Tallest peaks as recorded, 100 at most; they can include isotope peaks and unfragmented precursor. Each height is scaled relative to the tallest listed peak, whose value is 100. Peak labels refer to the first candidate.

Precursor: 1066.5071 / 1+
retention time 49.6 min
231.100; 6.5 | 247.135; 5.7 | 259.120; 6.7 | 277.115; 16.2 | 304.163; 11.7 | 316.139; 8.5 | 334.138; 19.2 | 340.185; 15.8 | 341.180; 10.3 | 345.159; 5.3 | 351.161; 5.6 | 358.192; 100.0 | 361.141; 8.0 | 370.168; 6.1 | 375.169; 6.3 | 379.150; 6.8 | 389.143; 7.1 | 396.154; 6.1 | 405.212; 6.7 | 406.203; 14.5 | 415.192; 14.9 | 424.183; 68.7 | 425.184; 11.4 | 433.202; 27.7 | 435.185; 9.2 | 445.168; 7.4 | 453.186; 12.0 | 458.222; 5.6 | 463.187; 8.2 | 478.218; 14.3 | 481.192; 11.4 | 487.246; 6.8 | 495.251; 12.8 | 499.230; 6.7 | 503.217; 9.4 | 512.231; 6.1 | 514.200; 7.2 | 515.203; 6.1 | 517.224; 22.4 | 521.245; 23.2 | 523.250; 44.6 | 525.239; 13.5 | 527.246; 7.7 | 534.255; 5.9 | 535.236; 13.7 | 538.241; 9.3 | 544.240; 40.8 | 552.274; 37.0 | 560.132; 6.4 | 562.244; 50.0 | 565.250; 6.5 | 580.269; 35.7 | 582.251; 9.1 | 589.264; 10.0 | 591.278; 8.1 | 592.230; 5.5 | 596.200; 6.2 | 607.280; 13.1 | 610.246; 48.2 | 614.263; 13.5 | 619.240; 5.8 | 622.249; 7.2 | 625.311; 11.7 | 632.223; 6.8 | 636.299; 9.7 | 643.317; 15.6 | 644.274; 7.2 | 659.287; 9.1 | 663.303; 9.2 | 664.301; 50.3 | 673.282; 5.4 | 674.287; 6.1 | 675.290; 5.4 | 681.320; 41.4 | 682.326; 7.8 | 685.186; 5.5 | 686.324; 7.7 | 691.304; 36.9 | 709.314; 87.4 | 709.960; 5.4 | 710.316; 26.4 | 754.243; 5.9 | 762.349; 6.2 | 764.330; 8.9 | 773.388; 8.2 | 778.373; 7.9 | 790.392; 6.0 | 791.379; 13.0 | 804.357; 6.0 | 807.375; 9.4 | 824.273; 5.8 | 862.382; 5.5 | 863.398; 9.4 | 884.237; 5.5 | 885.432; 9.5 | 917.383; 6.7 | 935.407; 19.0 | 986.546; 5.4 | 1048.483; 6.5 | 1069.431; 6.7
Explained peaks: 358.192 (y3 +PEL), 643.317 (y6 +VGE), 790.392 (y7 +F), 277.115 (b2 +FE), 424.183 (b3 +F), 523.250 (b4 +V), 580.269 (b5 +G), 709.314 (b6 +E), 935.407 (b8 +PE), 340.185 (y3-H2O), 625.311 (y6-H2O), 691.304 (b6-H2O), 917.383 (b8-H2O), 495.251 (a4), 552.274 (a5), 681.320 (a6), 1048.483 (p-H2O), 304.163 (internal-FVG), 433.202 (internal-EFVG), 425.184 (b3 13C), 682.326 (a6 13C), 710.316 (b6 13C)
Peptide call: FEFVGEPEL (prob. 0.99)
PTMs: none
Formula: C51H71N9O16
Calculated mass: 1065.5019 Da
Mass error: -1.9 ppm
Share of listed intensity explained: 44%
Backbone bonds with an ion: 6 of 8
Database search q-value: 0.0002
Protein's organism: Homo sapiens
Order not shown by the fragments: F1-E2, P7-E8

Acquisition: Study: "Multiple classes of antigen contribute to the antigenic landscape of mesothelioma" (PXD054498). This one is from Homo sapiens. Pleural effusion cells lysed; HLA class I complexes immunoprecipitated with W6/32 on Protein A resin, eluted with 10% acetic acid, filtered through a 5 kDa cutoff; Evosep One Whisper 20 SPD, timsTOF Pro 2 DDA with iRT peptides. Experimental condition: material: pleural effusion cells; clinical group: epithelioid malignant pleural mesothelioma; extract: HLA class I peptides (W6/32 immunoprecipitation). No digest: the peptides were measured without adding a protease. Instrument | Bruker Daltonics timsTOF series.